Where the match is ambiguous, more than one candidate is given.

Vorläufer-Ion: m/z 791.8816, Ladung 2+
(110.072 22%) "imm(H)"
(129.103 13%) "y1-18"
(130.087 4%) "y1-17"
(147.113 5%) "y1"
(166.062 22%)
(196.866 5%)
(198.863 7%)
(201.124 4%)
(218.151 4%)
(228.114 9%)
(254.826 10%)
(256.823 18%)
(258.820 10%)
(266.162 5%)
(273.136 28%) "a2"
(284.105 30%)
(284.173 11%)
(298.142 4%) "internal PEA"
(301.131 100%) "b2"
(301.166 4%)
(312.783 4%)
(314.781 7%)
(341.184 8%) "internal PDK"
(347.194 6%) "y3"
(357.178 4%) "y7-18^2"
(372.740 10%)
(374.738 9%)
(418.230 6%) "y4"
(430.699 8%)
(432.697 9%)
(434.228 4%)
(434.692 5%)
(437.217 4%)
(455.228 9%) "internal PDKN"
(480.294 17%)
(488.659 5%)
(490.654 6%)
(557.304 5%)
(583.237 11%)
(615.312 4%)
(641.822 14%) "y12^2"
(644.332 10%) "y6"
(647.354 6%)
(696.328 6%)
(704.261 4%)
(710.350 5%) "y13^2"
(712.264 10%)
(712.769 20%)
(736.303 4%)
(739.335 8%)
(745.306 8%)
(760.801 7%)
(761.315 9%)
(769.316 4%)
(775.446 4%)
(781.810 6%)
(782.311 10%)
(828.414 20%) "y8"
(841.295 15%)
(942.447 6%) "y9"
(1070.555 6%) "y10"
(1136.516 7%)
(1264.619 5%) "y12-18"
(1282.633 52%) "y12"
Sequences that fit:
1. YHPDKNPSPEAAEK [secure, 98%]
Modifications: none
Molecular formula: C69H103N19O24
Share of listed intensity explained: 46%
Bonds covered: 9 of 13
Source protein: Type I HSP40 co-chaperone (YDJ1, A0A1D8PSQ3)
Residues: 33-46
Species: Candida albicans
Observed mass: 1581.749 Da

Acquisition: Taxonomy: Candida albicans. Sample details: material: isolated mitochondria; extract: FASP trypsin digest. Digestion enzyme: trypsin. Instrument and fragmentation method: LTQ Orbitrap Elite, HCD.